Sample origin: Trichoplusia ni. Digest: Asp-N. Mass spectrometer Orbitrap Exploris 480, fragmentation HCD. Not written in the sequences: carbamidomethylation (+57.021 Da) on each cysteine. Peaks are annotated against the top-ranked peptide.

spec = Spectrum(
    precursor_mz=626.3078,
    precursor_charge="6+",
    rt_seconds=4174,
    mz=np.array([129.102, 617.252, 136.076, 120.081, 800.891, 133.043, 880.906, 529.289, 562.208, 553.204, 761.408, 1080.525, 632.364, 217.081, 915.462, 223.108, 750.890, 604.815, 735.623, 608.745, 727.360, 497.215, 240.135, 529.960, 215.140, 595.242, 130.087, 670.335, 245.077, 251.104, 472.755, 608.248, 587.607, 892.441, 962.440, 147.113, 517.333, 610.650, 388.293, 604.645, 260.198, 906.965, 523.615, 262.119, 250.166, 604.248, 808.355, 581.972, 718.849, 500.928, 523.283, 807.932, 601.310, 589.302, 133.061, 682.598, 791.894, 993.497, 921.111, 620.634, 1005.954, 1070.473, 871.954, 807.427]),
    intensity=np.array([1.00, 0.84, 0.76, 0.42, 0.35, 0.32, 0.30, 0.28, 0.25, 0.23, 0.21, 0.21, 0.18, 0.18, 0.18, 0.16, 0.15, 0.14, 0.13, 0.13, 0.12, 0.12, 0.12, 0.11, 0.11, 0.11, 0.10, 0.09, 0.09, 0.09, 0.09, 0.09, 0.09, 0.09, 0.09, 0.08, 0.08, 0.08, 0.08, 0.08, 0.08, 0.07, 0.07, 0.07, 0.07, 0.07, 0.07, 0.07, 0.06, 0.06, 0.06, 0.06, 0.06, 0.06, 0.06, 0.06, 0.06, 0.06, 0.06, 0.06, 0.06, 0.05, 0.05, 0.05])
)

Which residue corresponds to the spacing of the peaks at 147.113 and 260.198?
The distance between the peaks is 113.085, which fits the residue mass of leucine or isoleucine (L/I), 113.084.

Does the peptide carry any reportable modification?
No, none.

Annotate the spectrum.
F immonium (120.081), y1-H2O (129.102), y1-NH3 (130.087), C(cam) immonium (133.043), Y immonium (136.076), y1 (147.113), TI internal (215.140), a2 (217.081), SY-CO internal (223.108), b2 (245.077), y4-H2O 2+ (250.166), SY internal (251.104), y2 (260.198), FN internal (262.119), y3 (388.293), b13 3+ (500.928), y4 (517.333), y14 3+ (587.607), y10 2+ (604.815), b16 3+ (610.650), y5 (632.364), y11 2+ (670.335), y12-NH3 2+ (718.849), y12 2+ (727.360), b13 2+ (750.890), y6 (761.408), y13-H2O 2+ (791.894), y13 2+ (800.891), b14 2+ (807.427), b14 2+ M+1 (807.932), b15 2+ (871.954), y14 2+ (880.906), y7 (892.441), b16 2+ (915.462), y15 2+ (962.440), y8 (993.497), y16 2+ (1005.954), y17 2+ (1070.473), y9 (1080.525)

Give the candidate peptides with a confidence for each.
  DEKQKETIQSKNALESYCFNMKSTMEDEKLK	0.90

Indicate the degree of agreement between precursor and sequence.
Error in ppm: +7.7 (calculated m/z 626.3030).

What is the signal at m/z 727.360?
You are looking at y12 2+ at m/z 727.360, which corresponds to the last 12 residues (NMKSTMEDEKLK), charge 2+.